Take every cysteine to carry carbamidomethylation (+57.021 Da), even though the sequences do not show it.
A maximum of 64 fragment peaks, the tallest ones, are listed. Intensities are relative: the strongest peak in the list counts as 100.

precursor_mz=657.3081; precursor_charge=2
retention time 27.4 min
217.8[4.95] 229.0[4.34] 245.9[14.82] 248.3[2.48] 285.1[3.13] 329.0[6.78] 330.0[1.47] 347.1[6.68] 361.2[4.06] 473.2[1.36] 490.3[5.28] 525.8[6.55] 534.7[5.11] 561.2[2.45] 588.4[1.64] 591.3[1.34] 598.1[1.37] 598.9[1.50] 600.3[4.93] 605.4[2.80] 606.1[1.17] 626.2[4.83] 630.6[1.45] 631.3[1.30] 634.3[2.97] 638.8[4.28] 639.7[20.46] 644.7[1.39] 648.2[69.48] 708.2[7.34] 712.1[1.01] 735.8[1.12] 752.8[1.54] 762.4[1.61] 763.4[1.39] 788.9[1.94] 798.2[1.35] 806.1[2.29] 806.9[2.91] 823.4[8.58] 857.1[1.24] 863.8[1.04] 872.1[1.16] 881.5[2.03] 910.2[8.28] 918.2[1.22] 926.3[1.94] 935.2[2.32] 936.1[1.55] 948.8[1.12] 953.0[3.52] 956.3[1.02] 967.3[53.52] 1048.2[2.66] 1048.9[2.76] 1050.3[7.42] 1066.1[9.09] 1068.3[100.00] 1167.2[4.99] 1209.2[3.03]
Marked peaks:
y10	1068.3
precursor-H2O^2	648.2
y9	967.3
b2	245.9
b10	1066.1
y7	823.4
y8	910.2
y10-H2O	1050.3
y6	708.2
b3-H2O	329.0
b3	347.1
y4	490.3
y10^2	534.7
b11	1167.2
a2	217.8
y11^2	600.3
b2-NH3	229.0
y3	361.2
b9	953.0
b10-H2O	1048.2
y5	561.2
b9-H2O	935.2
Interpretation: NMTGSDFAEITK
Est. probability: 0.99
Alternatives: -
Modifications: none | Calculated mass: 1312.5969 Da | Intensity explained: 78% | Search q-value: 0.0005 | Source protein: Large ribosomal subunit protein uL2 (rplB, A0A2T5IPC1) | Protein's organism: Trichococcus patagoniensis | Precursor neutral mass: 1312.602 Da

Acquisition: Sample organism: Trichococcus patagoniensis. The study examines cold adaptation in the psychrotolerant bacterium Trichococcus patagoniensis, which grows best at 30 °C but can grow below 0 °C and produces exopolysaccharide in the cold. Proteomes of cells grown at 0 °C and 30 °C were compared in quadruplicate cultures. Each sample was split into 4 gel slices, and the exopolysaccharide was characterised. Sample details: strain: DSM 18806T; material: cells; treatment: growth at 30 °C; extract: French press lysate, in-gel tryptic digest; fraction: gel slice c. Peptides were generated by digestion with trypsin. Note that the data were acquired on LTQ Orbitrap with CID fragmentation. Fragment m/z values are accurate only to about 0.5.